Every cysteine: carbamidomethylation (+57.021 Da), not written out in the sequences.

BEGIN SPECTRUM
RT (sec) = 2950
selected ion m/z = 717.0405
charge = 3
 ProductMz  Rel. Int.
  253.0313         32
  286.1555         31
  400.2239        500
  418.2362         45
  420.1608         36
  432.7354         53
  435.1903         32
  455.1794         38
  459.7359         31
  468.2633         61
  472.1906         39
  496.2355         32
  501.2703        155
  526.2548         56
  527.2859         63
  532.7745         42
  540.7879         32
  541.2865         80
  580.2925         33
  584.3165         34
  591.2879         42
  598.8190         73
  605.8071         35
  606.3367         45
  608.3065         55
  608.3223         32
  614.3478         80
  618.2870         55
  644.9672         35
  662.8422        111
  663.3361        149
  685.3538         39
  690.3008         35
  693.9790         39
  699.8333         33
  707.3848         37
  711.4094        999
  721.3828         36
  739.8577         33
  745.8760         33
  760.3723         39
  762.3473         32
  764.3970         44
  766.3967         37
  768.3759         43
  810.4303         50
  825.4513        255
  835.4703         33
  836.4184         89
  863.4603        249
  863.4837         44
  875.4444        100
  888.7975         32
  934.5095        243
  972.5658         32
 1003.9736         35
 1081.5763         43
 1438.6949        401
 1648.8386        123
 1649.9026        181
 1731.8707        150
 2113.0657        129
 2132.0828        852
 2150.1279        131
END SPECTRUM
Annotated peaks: 286.1555 [y2-NH3]; 400.2239 [y3]; 501.2703 [y4]; 526.2548 [y9-NH3++]; 532.7745 [b11-NH3++]; 541.2865 [b11++]; 606.3367 [b6]; 608.3065 [y10++]; 614.3478 [y5]; 662.8422 [b13++]; 707.3848 [b7]; 711.4094 [y6]; 764.3970 [b8]; 768.3759 [b15++]; 825.4513 [y7]; 835.4703 [a9]; 863.4837 [b9]; 875.4444 [b17++]; 934.5095 [b10]; 1081.5763 [b11]; 1438.6949 [b14]; 1648.8386 [b16]; 1731.8707 [b17-H2O]
First choice: NAVLHATGVAFNENPLTPQR (0.99)
Molecular formula: C94H149N29O29 | Calculated mass: 2148.1076 Da | Error: -3.7 ppm | Explained intensity: 54% | Bonds covered: 11 of 19 | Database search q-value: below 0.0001 | Neutral mass: 2148.100 Da | Order not fixed by the main ion series: N1-A6, N12-E13, P18-R20

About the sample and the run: Enzymatic digestion was performed using trypsin.